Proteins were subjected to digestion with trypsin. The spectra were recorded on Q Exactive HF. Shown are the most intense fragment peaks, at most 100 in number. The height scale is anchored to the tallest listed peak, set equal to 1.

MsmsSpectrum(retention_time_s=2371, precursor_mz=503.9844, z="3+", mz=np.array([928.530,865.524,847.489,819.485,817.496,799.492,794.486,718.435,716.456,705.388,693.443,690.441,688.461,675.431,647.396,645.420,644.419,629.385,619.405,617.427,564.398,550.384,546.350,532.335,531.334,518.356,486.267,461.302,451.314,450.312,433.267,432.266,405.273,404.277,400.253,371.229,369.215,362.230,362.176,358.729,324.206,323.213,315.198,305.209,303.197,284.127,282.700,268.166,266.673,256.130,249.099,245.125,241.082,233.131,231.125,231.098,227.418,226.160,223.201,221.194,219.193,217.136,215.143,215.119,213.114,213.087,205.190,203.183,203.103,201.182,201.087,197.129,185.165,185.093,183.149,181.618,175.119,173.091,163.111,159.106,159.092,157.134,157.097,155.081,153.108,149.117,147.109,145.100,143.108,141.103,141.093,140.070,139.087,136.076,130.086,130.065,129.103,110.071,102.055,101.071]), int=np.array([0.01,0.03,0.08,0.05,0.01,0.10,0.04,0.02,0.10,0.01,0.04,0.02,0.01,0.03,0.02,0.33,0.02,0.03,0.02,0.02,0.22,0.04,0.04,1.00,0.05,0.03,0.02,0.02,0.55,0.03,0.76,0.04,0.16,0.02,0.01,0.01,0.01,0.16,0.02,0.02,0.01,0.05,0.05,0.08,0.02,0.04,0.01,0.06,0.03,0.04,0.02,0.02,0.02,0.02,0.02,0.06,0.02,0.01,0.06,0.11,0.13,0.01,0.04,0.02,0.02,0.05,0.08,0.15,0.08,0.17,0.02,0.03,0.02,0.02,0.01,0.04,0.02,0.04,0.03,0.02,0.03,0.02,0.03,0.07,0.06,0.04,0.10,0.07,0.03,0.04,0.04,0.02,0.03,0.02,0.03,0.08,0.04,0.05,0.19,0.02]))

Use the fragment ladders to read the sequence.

The precursor ion at m/z 503.9844 carries charge 3+, so its neutral mass is 1508.931 Da.

Series: y; read from: C-terminus; start: water plus a proton (19.018):
y1 451.314: +432.296 = K(+304.21)
y2 564.398: +113.084 = L/I
y3 693.443: +129.045 = E
y4 794.486: +101.043 = T
y5 865.524: +71.038 = A
MH+ exceeds the last y ion by 644.41, corresponding to a gap of unknown composition

Stepping through the b ions from the N-terminus, beginning from a proton (1.007):
b1 362.230: +361.223 = G with the terminal +304.21
b2 433.267: +71.037 = A
b3 532.335: +99.068 = V
b4 645.420: +113.085 = L/I
b5 716.456: +71.036 = A
b6 817.496: +101.040 = T
From the final b ion to the full peptide (MH+, water subtracted): 674.43 = a gap of unknown composition

Peptide: (+304.21)-GAVIATELK(+304.21) | calculated mass: 1508.939 Da. Telling L from I takes more than these masses.

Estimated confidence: 0.99
What each peak is: 451.314 y1 | 226.160 y1 2+ | 564.398 y2 | 282.700 y2 2+ | 693.443 y3 | 794.486 y4 | 865.524 y5 | 362.230 b1 | 433.267 b2 | 532.335 b3 | 645.420 b4 | 716.456 b5 | 817.496 b6 | 675.431 y3-H2O | 799.492 b6-H2O | 928.530 b7-H2O | 405.273 a2 | 617.427 a4 | 688.461 a5 | 155.081 AT-H2O internal | 173.091 AT internal | 203.103 TE-CO internal | 213.087 TE-H2O internal | 231.098 TE internal | 102.055 imm(E) | 305.209 intact tag